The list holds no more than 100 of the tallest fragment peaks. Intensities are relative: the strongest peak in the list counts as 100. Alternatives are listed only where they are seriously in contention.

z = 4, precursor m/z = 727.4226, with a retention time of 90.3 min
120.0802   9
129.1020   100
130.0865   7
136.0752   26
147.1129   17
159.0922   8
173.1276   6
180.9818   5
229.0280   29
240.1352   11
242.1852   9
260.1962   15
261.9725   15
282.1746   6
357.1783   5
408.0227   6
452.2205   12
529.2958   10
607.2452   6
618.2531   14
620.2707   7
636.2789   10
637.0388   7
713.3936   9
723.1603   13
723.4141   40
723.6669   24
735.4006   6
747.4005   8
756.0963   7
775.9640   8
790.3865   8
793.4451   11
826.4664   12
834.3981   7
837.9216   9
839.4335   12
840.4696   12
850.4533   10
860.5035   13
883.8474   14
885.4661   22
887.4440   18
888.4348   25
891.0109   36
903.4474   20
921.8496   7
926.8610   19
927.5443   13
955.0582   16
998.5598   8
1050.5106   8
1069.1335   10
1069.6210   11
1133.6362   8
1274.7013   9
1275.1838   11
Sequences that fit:
1. KEATVIQDLKTELLQRPGIEDVAVLK (0.99)
Chemical formula: C129H224N34O41; Error: +4.3 ppm; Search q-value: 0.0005; From protein: Early endosome antigen 1 (EEA1, Q15075); Neutral mass: 2905.661 Da; Order taken from the database: A3-V5, I6-Q7, T11-E12, L14-D21
Matched peaks: y1 (147.1129), y2 (260.1962), y14(2+) (775.9640), y16(2+) (891.0109), y17(2+) (955.0582), y17(3+) (637.0388), y19(2+) (1069.1335), y24(3+) (883.8474), y25(3+) (926.8610), b5 (529.2958), b8 (885.4661), b9 (998.5598), b13(2+) (735.4006), b21(3+) (793.4451), b22(3+) (826.4664), b23(2+) (1274.7013), y1-H2O (129.1020), y1-NH3 (130.0865), y2-H2O (242.1852), b2-H2O (240.1352), precursor-NH3(4+) (723.1603), internal IQD (357.1783), precursor-NH3(4+) 13C (723.4141), precursor-NH3(4+) 13C2 (723.6669)

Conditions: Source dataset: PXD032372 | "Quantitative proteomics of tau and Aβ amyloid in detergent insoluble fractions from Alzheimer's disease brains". The sample was sourced from Homo sapiens. The sample: material: frontal cortex; clinical group: Alzheimer's disease. Digestion was done with Lys-N. Peptides were fragmented with HCD and the spectra were recorded on Orbitrap Eclipse.